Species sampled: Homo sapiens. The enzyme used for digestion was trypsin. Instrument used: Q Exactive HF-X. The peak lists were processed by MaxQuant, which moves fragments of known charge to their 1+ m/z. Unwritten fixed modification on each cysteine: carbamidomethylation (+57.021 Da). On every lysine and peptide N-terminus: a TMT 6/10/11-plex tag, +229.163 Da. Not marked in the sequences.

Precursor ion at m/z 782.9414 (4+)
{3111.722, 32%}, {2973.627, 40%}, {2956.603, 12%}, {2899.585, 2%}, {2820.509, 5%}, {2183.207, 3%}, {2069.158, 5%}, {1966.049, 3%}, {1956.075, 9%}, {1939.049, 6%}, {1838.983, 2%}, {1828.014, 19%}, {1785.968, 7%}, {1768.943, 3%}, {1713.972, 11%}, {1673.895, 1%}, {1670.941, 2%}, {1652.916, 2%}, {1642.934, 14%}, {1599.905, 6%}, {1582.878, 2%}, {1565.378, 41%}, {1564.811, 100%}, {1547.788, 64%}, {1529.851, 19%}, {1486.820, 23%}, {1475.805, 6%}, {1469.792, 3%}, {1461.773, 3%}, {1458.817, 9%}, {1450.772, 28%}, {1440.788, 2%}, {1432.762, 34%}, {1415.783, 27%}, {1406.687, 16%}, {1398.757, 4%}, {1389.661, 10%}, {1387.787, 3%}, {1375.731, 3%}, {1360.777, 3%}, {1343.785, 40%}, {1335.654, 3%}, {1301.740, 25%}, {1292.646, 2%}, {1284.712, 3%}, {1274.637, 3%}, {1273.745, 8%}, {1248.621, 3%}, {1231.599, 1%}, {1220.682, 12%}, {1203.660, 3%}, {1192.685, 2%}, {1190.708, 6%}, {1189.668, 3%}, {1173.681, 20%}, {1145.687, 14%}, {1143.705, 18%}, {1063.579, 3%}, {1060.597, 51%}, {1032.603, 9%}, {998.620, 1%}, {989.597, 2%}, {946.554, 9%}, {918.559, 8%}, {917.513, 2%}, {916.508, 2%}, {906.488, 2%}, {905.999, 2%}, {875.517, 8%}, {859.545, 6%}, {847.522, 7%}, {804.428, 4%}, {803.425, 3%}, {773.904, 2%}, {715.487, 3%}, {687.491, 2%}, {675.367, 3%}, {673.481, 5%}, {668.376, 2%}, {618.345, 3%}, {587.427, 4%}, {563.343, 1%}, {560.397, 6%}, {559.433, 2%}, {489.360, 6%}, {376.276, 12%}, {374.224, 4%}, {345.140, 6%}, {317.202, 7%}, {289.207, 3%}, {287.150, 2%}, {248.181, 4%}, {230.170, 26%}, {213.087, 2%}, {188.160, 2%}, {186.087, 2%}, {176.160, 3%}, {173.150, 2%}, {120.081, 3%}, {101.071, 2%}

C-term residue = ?
The residue is lysine (K).

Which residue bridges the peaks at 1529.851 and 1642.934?
The gap comes to 113.083. The residue that fits is leucine or isoleucine (L/I), residue mass 113.084.

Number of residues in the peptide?
Length: 22 residues.

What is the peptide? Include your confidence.
* KQCANLQNAIADAEQRGELALK, probability 0.99

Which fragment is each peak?
y1: 376.276
y2: 489.360
y3: 560.397
y4: 673.481
y6: 859.545
y8: 1143.705
y10: 1343.785
y11: 1458.817
y12: 1529.851
y13: 1642.934
y14: 1713.972
y15: 1828.014
y16: 1956.075
y17: 2069.158
y18: 2183.207
b1: 587.427
b2: 715.487
b3: 875.517
b4: 946.554
b5: 1060.597
b6: 1173.681
b7: 1301.740
b8: 1415.783
b9: 1486.820
b10: 1599.905
b11: 1670.941
b12: 1785.968
y7-NH3: 998.620
y11-H2O: 1440.788
y15-NH3^2+: 905.999
y16-NH3: 1939.049
b7-NH3: 1284.712
b8-NH3: 1398.757
b9-NH3: 1469.792
b10-NH3: 1582.878
b12-NH3: 1768.943
b13-H2O: 1838.983
a1: 559.433
a2: 687.491
a3: 847.522
a4: 918.559
a5: 1032.603
a6: 1145.687
a7: 1273.745
a8: 1387.787
AN internal: 186.087
immonium Q: 101.071
tag ion: 230.170

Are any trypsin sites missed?
2, C-terminal to K1 and R16.

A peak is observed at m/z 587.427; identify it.
The ion b1 accounts for m/z 587.427: the first residue (K), charge 1+.